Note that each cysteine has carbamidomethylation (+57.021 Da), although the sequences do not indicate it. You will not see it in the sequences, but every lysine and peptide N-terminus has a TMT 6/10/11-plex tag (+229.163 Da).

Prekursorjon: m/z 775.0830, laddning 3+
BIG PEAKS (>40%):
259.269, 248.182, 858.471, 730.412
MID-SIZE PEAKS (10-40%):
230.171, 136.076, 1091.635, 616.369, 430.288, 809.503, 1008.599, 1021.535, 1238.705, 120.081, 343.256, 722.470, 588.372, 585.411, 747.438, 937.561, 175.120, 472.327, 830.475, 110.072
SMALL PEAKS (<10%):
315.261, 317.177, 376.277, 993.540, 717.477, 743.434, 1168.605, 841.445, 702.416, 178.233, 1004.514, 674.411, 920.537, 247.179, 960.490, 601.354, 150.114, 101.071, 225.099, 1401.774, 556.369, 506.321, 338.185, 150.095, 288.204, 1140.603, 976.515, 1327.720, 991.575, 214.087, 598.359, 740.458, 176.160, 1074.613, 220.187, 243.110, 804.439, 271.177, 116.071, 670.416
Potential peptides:
#1 ISWNQYFM(+15.99)AQSHLLALR (prob. 90%)
Modified residues: oxidation on M8
Theoretical neutral mass: 2322.2146 Da
Mass error: +5.4 ppm
Share of listed intensity explained: 66%
Bond coverage: 15 of 16
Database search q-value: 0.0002
Protein match: ComE operon protein 2 (comEB, P32393)
Residues: 4-20
Residues whose order the peaks leave open: L14-A15
Annotation:
858.47,b5
730.41,b4
230.17,whole tag
136.08,imm Y
1091.64,y10-CH4SO
616.37,b3
430.29,b2
809.50,y7
1008.60,y9
1021.54,b6
1238.71,y11-CH4SO
120.08,imm F
343.26,b1
722.47,y6
588.37,a3
585.41,y5
937.56,y8
175.12,y1
472.33,y4
830.48,a5
110.07,imm H
315.26,a1
993.54,a6
1168.61,b7
841.45,b5-NH3
702.42,a4
1004.51,b6-NH3
920.54,y8-NH3
101.07,imm Q
225.10,SH internal
1401.77,y12-CH4SO
338.19,SHL internal
288.20,y2
1140.60,a7
991.58,y9-NH3
598.36,b3-H2O
243.11,NQ internal
271.18,y2-NH3

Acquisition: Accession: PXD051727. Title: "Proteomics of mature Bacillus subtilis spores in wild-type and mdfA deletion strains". Biological source: Bacillus subtilis PY79. Conditions of this sample: strain: PY79; material: mature spores; extract: high pH reversed-phase peptide fraction; fraction: 8. The digesting enzyme was trypsin. Run on Orbitrap Fusion.